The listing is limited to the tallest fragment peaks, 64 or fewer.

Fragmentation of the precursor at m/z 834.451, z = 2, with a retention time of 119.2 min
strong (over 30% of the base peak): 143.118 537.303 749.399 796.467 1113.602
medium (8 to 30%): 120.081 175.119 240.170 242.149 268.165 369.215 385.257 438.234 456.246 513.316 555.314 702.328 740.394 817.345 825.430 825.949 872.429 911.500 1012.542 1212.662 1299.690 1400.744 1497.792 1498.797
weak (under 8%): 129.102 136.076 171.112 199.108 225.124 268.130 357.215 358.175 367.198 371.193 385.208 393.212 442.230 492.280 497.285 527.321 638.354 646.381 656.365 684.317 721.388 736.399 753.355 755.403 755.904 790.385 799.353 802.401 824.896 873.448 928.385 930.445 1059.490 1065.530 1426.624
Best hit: (cam)-LPTSVTTDPSVQPLR
How sure: 85%
Mods: carbamidomethylation on the N-terminus; Monoisotopic mass: 1666.8890 Da; Stretches of unproven order: P9-V11, P13-L14
Interpreted peaks:
mz,ion
175.119,y1 +R
385.257,y3 +PL
513.316,y4 +Q
796.467,y7 +PSV
911.500,y8 +D
1012.542,y9 +T
1113.602,y10 +T
1212.662,y11 +V
1299.690,y12 +S
1400.744,y13 +T
1497.792,y14 +P
749.399,y14^2
171.112,b1 +(cam)-L
268.165,b2 +P
369.215,b3 +T
456.246,b4 +S
555.314,b5 +V
656.365,b6 +T
872.429,b8 +TD
740.394,y14-H2O^2
438.234,b4-H2O
537.303,b5-H2O
638.354,b6-H2O
143.118,a1
240.170,a2
527.321,a5
825.949,precursor-NH3^2
199.108,internal-PT
385.208,internal-PTSV
1498.797,y14+i

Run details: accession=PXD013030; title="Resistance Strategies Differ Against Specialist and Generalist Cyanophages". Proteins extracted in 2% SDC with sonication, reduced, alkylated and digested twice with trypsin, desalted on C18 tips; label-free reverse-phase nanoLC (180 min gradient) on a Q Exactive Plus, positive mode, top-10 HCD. Sample details: organism: Synechococcus; treatment: cyanophage infection. Digest: trypsin. The experiment used HCD for fragmentation.